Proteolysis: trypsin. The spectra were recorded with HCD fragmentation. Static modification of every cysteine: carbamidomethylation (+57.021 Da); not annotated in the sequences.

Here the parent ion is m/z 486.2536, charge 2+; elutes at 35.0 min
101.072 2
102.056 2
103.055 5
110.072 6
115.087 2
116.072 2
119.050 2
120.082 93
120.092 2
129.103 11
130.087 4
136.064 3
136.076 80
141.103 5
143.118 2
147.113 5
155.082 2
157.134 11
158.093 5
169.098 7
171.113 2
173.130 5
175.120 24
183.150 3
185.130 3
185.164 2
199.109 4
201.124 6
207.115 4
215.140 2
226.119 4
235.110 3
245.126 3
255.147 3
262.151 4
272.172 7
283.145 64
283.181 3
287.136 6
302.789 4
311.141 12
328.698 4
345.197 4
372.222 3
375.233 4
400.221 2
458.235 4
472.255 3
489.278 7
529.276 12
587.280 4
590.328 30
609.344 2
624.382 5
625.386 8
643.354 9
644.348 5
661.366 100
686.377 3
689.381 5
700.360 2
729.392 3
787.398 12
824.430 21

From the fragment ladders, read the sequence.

Precursor m/z = 486.2536, charge = 2+, neutral mass = 970.493 Da.

y fragments, read from the C-terminus, starting with one water and one proton (19.018):
y1 175.120: +156.102 = R
y2 262.151: +87.031 = S
y3 375.233: +113.082 = L/I
y4 489.278: +114.045 = N
y5 590.328: +101.050 = T
y6 661.366: +71.038 = A
y7 824.430: +163.064 = Y
Going from the last y ion to the whole peptide (MH+): 147.07 = F

Record: peptide FYATNLSR, matched; mass 970.487 Da, calculated. Telling L from I takes more than these masses.

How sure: confident, 99%
Matched peaks: 175.120 y1; 262.151 y2; 375.233 y3; 489.278 y4; 590.328 y5; 661.366 y6; 824.430 y7; 311.141 b2; 158.093 y1-NH3; 245.126 y2-NH3; 472.255 y4-NH3; 643.354 y6-H2O; 283.145 a2; 173.130 internal-LS-CO; 201.124 internal-LS; 207.115 internal-YA-CO; 235.110 internal-YA; 287.136 internal-ATN; 400.221 internal-ATNL; 120.082 immonium F; 136.076 immonium Y